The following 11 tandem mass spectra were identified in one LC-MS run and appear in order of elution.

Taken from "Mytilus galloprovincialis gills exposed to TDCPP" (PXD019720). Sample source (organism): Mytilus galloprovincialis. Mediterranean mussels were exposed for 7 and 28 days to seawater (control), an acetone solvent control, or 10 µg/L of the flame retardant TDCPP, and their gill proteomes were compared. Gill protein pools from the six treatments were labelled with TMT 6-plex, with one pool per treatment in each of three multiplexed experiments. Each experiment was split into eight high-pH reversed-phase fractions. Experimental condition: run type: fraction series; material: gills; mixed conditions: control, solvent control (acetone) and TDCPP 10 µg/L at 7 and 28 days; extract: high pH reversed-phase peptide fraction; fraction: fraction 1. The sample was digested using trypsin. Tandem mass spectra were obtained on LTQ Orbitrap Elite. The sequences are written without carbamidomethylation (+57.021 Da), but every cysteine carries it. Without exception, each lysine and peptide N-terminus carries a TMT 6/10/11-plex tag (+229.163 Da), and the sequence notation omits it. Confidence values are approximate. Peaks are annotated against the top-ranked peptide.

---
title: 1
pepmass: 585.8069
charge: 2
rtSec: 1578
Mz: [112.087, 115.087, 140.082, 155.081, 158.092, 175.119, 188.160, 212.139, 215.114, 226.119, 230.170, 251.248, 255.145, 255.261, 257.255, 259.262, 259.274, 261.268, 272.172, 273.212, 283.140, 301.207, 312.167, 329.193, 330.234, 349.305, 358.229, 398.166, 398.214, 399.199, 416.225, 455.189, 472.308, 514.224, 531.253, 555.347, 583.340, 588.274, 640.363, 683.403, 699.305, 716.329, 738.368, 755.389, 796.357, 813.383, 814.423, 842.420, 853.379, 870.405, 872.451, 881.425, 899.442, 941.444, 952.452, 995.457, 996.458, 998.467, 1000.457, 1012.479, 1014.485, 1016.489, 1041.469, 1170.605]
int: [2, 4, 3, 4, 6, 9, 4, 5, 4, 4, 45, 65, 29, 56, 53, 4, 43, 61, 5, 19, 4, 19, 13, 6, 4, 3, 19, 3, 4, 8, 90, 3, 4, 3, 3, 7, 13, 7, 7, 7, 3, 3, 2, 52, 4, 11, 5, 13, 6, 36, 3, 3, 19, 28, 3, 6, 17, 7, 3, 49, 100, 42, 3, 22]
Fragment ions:
m/z 175.119: y1 +R
m/z 272.172: y2 +P
m/z 329.193: y3 +G
m/z 416.225: y4 +S
m/z 531.253: y5 +D
m/z 588.274: y6 +G
m/z 716.329: y7 +Q
m/z 813.383: y8 +P
m/z 870.405: y9 +G
m/z 301.207: b1 +A
m/z 358.229: b2 +G
m/z 583.340: b4 +PQ
m/z 640.363: b5 +G
m/z 755.389: b6 +D
m/z 842.420: b7 +S
m/z 899.442: b8 +G
m/z 158.092: y1-NH3
m/z 255.145: y2-NH3
m/z 312.167: y3-NH3
m/z 398.214: y4-H2O
m/z 399.199: y4-NH3
m/z 514.224: y5-NH3
m/z 699.305: y7-NH3
m/z 796.357: y8-NH3
m/z 853.379: y9-NH3
m/z 738.368: b6-NH3
m/z 881.425: b8-H2O
m/z 273.212: a1
m/z 330.234: a2
m/z 555.347: a4
m/z 814.423: a7
m/z 1170.605: parent
m/z 283.140: int. GPQ
m/z 398.166: int. PQGD
m/z 112.087: imm R-NH3
m/z 230.170: whole tag
Best hit: AGPQGDSGPR, probability 0.99
PTMs: only the fixed ones
Elemental formula: C45[13C]4H80N15[15N]O17
Matched intensity: 46%
Neutral mass: 1169.599 Da
Stretches of unproven order: none

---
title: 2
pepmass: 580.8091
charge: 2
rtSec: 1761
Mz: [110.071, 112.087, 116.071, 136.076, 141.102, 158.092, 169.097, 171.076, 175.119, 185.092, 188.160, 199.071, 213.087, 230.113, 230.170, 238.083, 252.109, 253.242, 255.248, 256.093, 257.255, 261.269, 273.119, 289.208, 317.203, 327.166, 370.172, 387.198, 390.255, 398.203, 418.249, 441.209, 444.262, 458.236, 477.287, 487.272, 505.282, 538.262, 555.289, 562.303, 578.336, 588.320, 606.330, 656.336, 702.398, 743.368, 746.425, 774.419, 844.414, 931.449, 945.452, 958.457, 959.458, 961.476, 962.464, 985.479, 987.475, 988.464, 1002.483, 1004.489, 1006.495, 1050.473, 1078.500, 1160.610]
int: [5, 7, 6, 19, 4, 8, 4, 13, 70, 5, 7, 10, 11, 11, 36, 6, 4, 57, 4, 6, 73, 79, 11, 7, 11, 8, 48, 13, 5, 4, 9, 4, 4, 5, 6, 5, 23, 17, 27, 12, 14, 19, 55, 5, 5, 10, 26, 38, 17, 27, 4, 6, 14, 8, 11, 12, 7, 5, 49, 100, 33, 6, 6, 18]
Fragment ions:
m/z 175.119: y1 +R
m/z 387.198: y3 +PD
m/z 458.236: y4 +A
m/z 555.289: y5 +P
m/z 656.336: y6 +T
m/z 743.368: y7 +S
m/z 844.414: y8 +T
m/z 317.203: b1 +S
m/z 418.249: b2 +T
m/z 505.282: b3 +S
m/z 606.330: b4 +T
m/z 774.419: b6 +PA
m/z 158.092: y1-NH3
m/z 273.119: y2-NH3
m/z 370.172: y3-NH3
m/z 441.209: y4-NH3
m/z 538.262: y5-NH3
m/z 487.272: b3-H2O
m/z 588.320: b4-H2O
m/z 289.208: a1
m/z 390.255: a2
m/z 477.287: a3
m/z 578.336: a4
m/z 746.425: a6
m/z 1160.610: parent
m/z 112.087: imm R-NH3
m/z 230.170: whole tag
Best hit: STSTPAPDR, probability 0.99
PTMs: only the fixed ones
Elemental formula: C45[13C]4H82N13[15N]O18
Matched intensity: 44%
Neutral mass: 1159.604 Da
Stretches of unproven order: P7-D8

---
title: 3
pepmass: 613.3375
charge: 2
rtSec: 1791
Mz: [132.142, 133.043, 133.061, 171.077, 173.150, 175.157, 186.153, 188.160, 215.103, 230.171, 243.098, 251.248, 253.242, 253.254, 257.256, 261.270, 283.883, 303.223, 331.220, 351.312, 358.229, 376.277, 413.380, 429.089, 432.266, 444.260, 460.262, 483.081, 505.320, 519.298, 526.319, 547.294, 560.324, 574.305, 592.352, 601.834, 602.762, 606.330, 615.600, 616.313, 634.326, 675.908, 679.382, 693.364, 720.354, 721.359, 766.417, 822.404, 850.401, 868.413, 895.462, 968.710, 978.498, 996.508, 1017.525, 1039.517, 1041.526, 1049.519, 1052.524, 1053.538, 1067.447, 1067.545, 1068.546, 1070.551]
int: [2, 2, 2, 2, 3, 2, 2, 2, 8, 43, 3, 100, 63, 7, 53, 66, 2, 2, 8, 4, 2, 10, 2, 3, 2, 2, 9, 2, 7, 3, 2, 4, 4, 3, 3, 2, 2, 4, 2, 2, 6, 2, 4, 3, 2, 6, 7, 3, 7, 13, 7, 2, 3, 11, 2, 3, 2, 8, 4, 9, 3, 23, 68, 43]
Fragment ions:
m/z 376.277: y1 +K
m/z 505.320: y2 +E
m/z 592.352: y3 +S
m/z 679.382: y4 +S
m/z 766.417: y5 +S
m/z 895.462: y6 +E
m/z 331.220: b1 +T
m/z 460.262: b2 +E
m/z 547.294: b3 +S
m/z 634.326: b4 +S
m/z 721.359: b5 +S
m/z 850.401: b6 +E
m/z 616.313: b4-H2O
m/z 303.223: a1
m/z 432.266: a2
m/z 519.298: a3
m/z 606.330: a4
m/z 693.364: a5
m/z 822.404: a6
m/z 230.171: whole tag
Best hit: TESSSEK, probability 0.90
PTMs: only the fixed ones
Elemental formula: C45[13C]8H90N10[15N]2O20
Matched intensity: 20%
Neutral mass: 1224.660 Da
Stretches of unproven order: none

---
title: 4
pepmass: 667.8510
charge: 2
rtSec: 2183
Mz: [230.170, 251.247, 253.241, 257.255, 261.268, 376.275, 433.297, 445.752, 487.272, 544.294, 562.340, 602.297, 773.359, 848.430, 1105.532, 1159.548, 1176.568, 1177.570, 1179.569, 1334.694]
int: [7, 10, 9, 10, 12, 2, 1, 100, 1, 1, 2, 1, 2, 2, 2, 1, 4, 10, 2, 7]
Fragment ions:
m/z 376.275: y1 +K
m/z 433.297: y2 +G
m/z 562.340: y3 +E
m/z 848.430: y7
m/z 487.272: b3 +GAE
m/z 544.294: b4 +G
m/z 773.359: b7 +GGD
m/z 1334.694: parent
m/z 230.170: whole tag
Best hit: GAEGGGDEGK, probability 0.90
PTMs: only the fixed ones
Elemental formula: C49[13C]8H93N13[15N]2O21
Matched intensity: 13%
Neutral mass: 1333.687 Da
Stretches of unproven order: G1-E3, G5-D7

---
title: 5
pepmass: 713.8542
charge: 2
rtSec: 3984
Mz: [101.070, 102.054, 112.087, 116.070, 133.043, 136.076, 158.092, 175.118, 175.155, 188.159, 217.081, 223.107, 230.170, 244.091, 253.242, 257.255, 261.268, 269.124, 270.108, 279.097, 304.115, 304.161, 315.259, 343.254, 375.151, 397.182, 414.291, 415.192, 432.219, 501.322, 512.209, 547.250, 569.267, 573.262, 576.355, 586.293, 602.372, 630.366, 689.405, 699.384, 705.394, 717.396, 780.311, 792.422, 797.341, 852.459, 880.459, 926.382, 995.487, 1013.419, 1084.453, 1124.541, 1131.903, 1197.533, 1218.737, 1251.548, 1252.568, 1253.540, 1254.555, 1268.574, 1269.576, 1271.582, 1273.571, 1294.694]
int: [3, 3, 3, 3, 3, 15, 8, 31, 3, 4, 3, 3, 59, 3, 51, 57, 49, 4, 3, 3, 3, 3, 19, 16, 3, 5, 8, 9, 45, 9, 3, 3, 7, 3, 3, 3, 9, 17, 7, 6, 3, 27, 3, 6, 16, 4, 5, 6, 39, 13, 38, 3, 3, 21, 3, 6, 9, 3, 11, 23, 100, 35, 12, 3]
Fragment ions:
m/z 175.118: y1 +R
m/z 304.161: y2 +E
m/z 432.219: y3 +Q
m/z 547.250: y4 +D
m/z 797.341: y6 +SY
m/z 926.382: y7 +E
m/z 1013.419: y8 +S
m/z 1084.453: y9 +A
m/z 343.254: b1 +I
m/z 414.291: b2 +A
m/z 501.322: b3 +S
m/z 630.366: b4 +E
m/z 717.396: b5 +S
m/z 880.459: b6 +Y
m/z 995.487: b7 +D
m/z 158.092: y1-NH3
m/z 415.192: y3-NH3
m/z 780.311: y6-NH3
m/z 699.384: b5-H2O
m/z 315.259: a1
m/z 602.372: a4
m/z 689.405: a5
m/z 852.459: a6
m/z 304.115: int. SES
m/z 375.151: int. ASES
m/z 101.070: imm Q
m/z 102.054: imm E
m/z 112.087: imm R-NH3
m/z 136.076: imm Y
m/z 230.170: whole tag
Best hit: IASESYDQER, probability 0.99
PTMs: only the fixed ones
Elemental formula: C57[13C]4H96N15[15N]O23
Matched intensity: 49%
Neutral mass: 1425.694 Da
Stretches of unproven order: none

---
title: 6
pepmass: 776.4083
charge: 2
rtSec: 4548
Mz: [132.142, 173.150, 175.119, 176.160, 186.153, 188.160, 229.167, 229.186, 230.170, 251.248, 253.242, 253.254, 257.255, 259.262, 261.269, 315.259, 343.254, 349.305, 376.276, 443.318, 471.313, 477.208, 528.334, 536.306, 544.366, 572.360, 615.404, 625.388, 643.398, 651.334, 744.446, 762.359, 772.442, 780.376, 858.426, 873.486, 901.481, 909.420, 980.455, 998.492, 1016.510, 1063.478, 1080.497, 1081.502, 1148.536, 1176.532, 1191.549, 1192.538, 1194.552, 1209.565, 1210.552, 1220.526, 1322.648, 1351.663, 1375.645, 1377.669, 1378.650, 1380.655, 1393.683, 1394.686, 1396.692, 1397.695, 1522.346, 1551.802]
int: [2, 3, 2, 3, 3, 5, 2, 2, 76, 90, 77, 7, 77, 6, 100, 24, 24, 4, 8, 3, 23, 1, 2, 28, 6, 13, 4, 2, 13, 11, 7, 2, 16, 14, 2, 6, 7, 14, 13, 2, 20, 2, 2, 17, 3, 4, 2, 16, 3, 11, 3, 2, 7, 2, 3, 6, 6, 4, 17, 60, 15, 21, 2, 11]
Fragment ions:
m/z 376.276: y1 +K
m/z 536.306: y2 +C
m/z 651.334: y3 +D
m/z 780.376: y4 +E
m/z 909.420: y5 +E
m/z 980.455: y6 +A
m/z 1081.502: y7 +T
m/z 1209.565: y8 +Q
m/z 343.254: b1 +L
m/z 471.313: b2 +Q
m/z 572.360: b3 +T
m/z 643.398: b4 +A
m/z 772.442: b5 +E
m/z 901.481: b6 +E
m/z 1016.510: b7 +D
m/z 1176.532: b8 +C
m/z 762.359: y4-H2O
m/z 1191.549: y8-H2O
m/z 1192.538: y8-NH3
m/z 625.388: b4-H2O
m/z 998.492: b7-H2O
m/z 315.259: a1
m/z 443.318: a2
m/z 544.366: a3
m/z 615.404: a4
m/z 744.446: a5
m/z 873.486: a6
m/z 1551.802: parent
m/z 230.170: whole tag
Best hit: LQTAEEDCK, probability 0.99
PTMs: only the fixed ones
Elemental formula: C59[13C]8H112N14[15N]2O23S
Matched intensity: 42%
Neutral mass: 1550.802 Da
Stretches of unproven order: none

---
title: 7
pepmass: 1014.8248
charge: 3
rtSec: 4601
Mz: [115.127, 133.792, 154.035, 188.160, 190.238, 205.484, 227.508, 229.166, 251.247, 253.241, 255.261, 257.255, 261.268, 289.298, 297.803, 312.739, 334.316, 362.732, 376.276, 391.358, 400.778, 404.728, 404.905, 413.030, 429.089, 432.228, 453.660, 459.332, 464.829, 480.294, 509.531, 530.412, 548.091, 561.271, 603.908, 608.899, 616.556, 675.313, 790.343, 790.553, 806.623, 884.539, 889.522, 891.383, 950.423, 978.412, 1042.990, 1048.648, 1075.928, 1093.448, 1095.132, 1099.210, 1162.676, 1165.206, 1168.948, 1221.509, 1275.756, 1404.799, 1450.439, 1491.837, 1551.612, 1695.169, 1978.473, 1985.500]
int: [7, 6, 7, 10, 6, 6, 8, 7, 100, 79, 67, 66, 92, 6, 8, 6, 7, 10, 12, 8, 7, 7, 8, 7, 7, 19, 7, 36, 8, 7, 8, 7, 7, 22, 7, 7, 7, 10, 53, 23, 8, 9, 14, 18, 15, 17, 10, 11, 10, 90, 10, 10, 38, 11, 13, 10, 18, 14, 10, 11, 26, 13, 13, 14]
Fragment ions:
m/z 376.276: y1 +K
m/z 790.553: y3 +GK
m/z 1162.676: y6 +DEQ
m/z 1275.756: y7 +I
m/z 1404.799: y8 +E
m/z 1491.837: y9 +S
m/z 432.228: b2 +SD
m/z 561.271: b3 +E
m/z 675.313: b4 +N
m/z 790.343: b5 +D
m/z 891.383: b6 +T
m/z 978.412: b7 +S
m/z 1093.448: b8 +D
m/z 1221.509: b9 +Q
m/z 1551.612: b13
m/z 950.423: a7
Best hit: SDENDTSDQSGADSEIDEQGKK, probability 0.99
PTMs: only the fixed ones
Elemental formula: C114[13C]12H203N30[15N]3O53
Matched intensity: 33%
Neutral mass: 3041.453 Da
Stretches of unproven order: S1-D2, S10-D13, D17-Q19, G20-K21

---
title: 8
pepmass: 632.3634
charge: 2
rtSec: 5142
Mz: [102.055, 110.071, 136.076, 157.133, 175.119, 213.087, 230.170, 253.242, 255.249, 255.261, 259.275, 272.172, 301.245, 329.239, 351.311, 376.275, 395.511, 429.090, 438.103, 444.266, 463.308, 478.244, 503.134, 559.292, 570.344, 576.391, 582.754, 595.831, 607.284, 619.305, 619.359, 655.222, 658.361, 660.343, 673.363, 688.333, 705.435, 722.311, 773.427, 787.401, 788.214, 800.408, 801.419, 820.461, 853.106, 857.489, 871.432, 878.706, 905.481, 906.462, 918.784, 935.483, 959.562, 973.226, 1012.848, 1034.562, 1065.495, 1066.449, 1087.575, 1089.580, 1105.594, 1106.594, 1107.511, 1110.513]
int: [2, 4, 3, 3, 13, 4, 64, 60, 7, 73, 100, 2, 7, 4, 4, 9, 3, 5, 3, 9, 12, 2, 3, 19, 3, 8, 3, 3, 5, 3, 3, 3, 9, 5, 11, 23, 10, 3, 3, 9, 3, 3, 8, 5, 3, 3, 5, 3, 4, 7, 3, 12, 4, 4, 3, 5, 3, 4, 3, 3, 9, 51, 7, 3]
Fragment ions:
m/z 376.275: y1 +K
m/z 463.308: y2 +S
m/z 576.391: y3 +I
m/z 705.435: y4 +E
m/z 820.461: y5 +D
m/z 935.483: y6 +D
m/z 329.239: b1 +V
m/z 444.266: b2 +D
m/z 559.292: b3 +D
m/z 688.333: b4 +E
m/z 801.419: b5 +I
m/z 301.245: a1
m/z 660.343: a4
m/z 773.427: a5
m/z 102.055: imm E
m/z 230.170: whole tag
Best hit: VDDEISK, probability 0.99
PTMs: only the fixed ones
Elemental formula: C49[13C]8H96N10[15N]2O19
Matched intensity: 30%
Neutral mass: 1262.712 Da
Stretches of unproven order: none

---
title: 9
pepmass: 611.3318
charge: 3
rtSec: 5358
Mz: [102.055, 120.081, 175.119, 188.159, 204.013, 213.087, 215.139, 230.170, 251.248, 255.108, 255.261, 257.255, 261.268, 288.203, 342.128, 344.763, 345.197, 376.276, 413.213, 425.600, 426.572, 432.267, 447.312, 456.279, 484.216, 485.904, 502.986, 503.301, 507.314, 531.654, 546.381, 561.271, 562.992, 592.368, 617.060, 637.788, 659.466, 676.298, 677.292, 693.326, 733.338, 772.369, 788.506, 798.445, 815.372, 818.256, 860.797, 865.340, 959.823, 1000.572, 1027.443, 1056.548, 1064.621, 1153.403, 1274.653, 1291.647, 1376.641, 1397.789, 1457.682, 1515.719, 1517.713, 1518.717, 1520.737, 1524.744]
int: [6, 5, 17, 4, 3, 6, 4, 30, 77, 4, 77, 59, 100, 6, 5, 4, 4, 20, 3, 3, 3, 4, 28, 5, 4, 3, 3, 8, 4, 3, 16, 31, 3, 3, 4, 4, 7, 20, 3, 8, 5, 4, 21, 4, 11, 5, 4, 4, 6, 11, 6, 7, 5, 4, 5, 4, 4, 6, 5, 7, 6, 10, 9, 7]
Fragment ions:
m/z 376.276: y1 +K
m/z 447.312: y2 +A
m/z 546.381: y3 +V
m/z 659.466: y4 +L
m/z 788.506: y5 +E
m/z 345.197: b1 +D
m/z 561.271: b3 +TD
m/z 676.298: b4 +D
m/z 815.372: b5-NH3
m/z 1027.443: b7-NH3
m/z 342.128: int. PDE
m/z 484.216: int. DDRP
m/z 102.055: imm E
m/z 230.170: whole tag
Best hit: DTDDRPDELVAK, probability 0.99
PTMs: only the fixed ones
Elemental formula: C72[13C]8H132N18[15N]2O28
Matched intensity: 28%
Neutral mass: 1830.974 Da
Stretches of unproven order: T2-D3, R5-D7

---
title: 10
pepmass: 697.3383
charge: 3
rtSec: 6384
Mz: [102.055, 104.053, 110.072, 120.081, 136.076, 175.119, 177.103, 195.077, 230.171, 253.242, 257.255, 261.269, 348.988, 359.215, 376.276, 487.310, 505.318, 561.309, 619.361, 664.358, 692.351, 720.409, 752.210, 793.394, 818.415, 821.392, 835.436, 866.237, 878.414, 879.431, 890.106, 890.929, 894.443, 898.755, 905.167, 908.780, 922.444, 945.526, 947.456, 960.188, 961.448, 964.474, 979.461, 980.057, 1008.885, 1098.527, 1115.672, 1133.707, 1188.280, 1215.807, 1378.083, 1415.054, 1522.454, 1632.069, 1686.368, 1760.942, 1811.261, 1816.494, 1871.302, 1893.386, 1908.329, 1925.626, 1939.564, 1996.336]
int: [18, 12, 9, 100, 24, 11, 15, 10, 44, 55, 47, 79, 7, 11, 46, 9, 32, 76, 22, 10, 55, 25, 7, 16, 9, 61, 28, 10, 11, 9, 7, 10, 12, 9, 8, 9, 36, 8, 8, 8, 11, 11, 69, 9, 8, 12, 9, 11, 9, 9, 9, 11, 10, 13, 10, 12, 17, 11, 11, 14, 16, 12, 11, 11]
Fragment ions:
m/z 376.276: y1 +K
m/z 505.318: y2 +E
m/z 619.361: y3 +N
m/z 720.409: y4 +T
m/z 835.436: y5 +D
m/z 964.474: y6 +E
m/z 359.215: b1 +E
m/z 561.309: b3 +TT
m/z 692.351: b4 +M
m/z 821.392: b5 +E
m/z 922.444: b6 +T
m/z 979.461: b7 +G
m/z 487.310: y2-H2O
m/z 818.415: y5-NH3
m/z 947.456: y6-NH3
m/z 961.448: b7-H2O
m/z 664.358: a4
m/z 793.394: a5
m/z 894.443: a6
m/z 102.055: imm E
m/z 104.053: imm M
m/z 120.081: imm F
m/z 230.171: whole tag
Best hit: ETTMETGFEDTNEK, probability 0.99
PTMs: only the fixed ones
Elemental formula: C82[13C]8H142N18[15N]2O34S
Matched intensity: 55%
Neutral mass: 2088.993 Da
Stretches of unproven order: none

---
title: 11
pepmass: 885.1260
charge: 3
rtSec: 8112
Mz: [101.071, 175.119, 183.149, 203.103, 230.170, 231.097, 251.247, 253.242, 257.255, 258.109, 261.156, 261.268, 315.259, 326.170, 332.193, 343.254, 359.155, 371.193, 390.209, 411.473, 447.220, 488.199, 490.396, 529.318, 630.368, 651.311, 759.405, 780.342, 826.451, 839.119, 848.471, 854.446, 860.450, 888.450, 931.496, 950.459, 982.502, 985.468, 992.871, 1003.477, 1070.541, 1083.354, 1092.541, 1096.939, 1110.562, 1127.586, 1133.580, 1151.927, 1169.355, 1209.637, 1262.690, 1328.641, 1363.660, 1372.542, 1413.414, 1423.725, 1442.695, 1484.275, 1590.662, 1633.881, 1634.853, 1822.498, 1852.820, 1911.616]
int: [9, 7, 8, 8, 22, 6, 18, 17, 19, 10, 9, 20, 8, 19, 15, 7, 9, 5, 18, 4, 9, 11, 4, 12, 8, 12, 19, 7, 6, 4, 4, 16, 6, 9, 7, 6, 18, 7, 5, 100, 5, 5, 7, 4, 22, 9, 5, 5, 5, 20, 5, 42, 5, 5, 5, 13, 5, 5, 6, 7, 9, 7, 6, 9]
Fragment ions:
m/z 175.119: y1 +R
m/z 390.209: y3 +QS
m/z 1127.586: y10
m/z 343.254: b1 +L
m/z 529.318: b3 +GE
m/z 630.368: b4 +T
m/z 759.405: b5 +E
m/z 888.450: b6 +E
m/z 1003.477: b7 +D
m/z 1328.641: b10 +PID
m/z 854.446: y7-NH3
m/z 982.502: y9-NH3
m/z 1110.562: y10-NH3
m/z 1209.637: y11-NH3
m/z 1423.725: y13-NH3
m/z 985.468: b7-H2O
m/z 315.259: a1
m/z 860.450: a6
m/z 203.103: int. ET-CO
m/z 231.097: int. ET
m/z 326.170: int. DPI
m/z 101.071: imm Q
m/z 230.170: whole tag
Best hit: LGETEEDPIDVVQGAPIRDQSR, probability 0.90
PTMs: only the fixed ones
Elemental formula: C109[13C]4H186N31[15N]O41
Matched intensity: 56%
Neutral mass: 2652.356 Da
Stretches of unproven order: G2-E3, P8-D10, Q13-D19, Q20-S21